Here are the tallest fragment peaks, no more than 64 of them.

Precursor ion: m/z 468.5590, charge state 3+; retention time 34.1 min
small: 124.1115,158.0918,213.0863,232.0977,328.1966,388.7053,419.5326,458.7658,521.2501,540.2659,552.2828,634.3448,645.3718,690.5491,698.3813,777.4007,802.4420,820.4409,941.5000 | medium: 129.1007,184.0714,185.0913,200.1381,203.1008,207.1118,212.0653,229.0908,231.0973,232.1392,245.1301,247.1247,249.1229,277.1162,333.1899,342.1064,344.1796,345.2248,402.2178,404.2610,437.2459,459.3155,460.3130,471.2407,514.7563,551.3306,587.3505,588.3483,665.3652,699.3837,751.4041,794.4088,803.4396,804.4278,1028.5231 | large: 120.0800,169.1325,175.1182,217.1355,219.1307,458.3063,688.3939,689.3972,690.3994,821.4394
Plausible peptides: {"NNFSFENFTKR": 0.99}
PTMs: none
Calculated mass: 1402.6630 Da
Mass error: -5.5 ppm
Explained intensity: 20%
Bond coverage: 8 of 10
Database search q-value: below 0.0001
Assignments: immonium F at 120.08, y1 at 175.12, y6 at 794.41, y5 at 665.37, y3 at 404.26, y4 at 551.33, y7^2 at 471.24, y8^2 at 514.76, b2-17 at 212.07, y8 at 1028.52, y5^2 at 333.19, b2 at 229.09, y7 at 941.50, y6-17 at 777.40, y1-17 at 158.09, y6-18^2 at 388.71

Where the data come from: Protease: trypsin. Fragmentation by HCD; spectra measured on Orbitrap Exploris 480.